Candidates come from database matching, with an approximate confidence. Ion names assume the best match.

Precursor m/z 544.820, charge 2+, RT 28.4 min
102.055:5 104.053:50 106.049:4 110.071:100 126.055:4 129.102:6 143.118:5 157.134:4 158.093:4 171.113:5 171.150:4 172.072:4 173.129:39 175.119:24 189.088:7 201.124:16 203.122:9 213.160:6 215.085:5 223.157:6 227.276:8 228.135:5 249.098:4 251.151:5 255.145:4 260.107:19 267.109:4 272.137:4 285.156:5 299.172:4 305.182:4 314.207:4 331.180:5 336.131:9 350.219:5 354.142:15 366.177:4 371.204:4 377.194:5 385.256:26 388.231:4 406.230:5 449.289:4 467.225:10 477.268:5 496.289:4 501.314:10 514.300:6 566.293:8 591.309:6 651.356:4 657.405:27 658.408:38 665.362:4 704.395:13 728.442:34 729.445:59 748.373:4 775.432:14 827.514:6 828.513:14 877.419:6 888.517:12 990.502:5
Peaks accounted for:
- 305.18: y_3
- 406.23: y_4
- 477.27: y_5
- 591.31: y_6
- 704.40: y_7
- 775.43: y_8
- 888.52: y_9
- 201.12: b_2
- 314.21: b_3
- 129.10: y_1-H2O
- 173.13: a_2
Shortlist:
- SILALNATTGK | 98%
Modified residues: none; Explained intensity: 17%; Measured neutral mass: 1087.625 Da; Specificity: one end was not made by the enzyme; Order not fixed by the main ion series: S1-I2, T9-K11

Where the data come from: Digestion of the proteins employed trypsin. Fragmentation was carried out by HCD.